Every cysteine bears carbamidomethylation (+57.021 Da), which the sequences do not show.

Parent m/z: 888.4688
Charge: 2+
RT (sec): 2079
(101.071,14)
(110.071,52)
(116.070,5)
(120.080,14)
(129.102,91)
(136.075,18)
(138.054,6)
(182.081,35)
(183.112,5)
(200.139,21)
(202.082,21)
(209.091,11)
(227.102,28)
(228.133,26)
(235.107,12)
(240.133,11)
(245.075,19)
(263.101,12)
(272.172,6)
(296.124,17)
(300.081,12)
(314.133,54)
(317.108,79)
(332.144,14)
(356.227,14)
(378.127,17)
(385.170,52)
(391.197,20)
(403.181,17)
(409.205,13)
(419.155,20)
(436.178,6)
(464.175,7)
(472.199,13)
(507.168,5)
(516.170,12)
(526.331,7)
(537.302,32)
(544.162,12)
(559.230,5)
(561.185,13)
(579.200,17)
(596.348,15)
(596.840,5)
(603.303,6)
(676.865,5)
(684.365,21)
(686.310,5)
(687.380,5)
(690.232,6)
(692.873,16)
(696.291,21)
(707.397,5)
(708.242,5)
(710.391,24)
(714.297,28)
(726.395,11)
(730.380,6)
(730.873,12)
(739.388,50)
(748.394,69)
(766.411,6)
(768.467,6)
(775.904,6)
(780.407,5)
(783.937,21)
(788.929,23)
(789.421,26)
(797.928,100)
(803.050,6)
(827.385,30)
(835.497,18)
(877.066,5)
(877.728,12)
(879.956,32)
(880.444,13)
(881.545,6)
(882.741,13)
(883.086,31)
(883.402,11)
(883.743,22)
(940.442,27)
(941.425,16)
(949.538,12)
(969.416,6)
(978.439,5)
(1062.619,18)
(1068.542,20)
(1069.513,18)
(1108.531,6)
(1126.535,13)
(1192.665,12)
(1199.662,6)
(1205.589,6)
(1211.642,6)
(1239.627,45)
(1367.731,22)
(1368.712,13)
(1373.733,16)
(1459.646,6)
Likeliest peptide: [Acetyl]-TTSASSHLNKGIKQVY
ID confidence: almost certain, 99%
Modified residues: acetylation on the N-terminus
Theoretical neutral mass: 1774.9214 Da
Share of listed intensity explained: 57%
Bond coverage: 13 of 15
Neutral mass: 1774.923 Da
Order taken from the database: T1-T2
Peak assignments: 101.071: imm. Q; 110.071: imm. H; 116.070: a1; 136.075: imm. Y; 182.081: y1; 200.139: int. LN-CO; 227.102: b2-H2O; 228.133: int. LN; 314.133: b3-H2O; 332.144: b3; 356.227: int. LNK; 385.170: b4-H2O; 391.197: y3-H2O; 403.181: b4; 409.205: y3; 472.199: b5-H2O; 537.302: y4; 559.230: b6-H2O; 684.365: b13++; 686.310: a7; 687.380: y12++; 696.291: b7-H2O; 707.397: y6; 714.297: b7; 739.388: b14-H2O++; 748.394: b14++; 766.411: y14++; 788.929: b15-H2O++; 789.421: b15-NH3++; 797.928: b15++; 827.385: b8; 835.497: y7; 879.956: p-NH3++; 941.425: b9; 949.538: y8; 1062.619: y9; 1069.513: b10; 1108.531: b11-H2O; 1126.535: b11; 1199.662: y10; 1239.627: b12; 1367.731: b13; 1373.733: y12

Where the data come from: Sample from Homo sapiens. Sample conditions: material: ejaculated spermatozoa. Acquired with HCD fragmentation.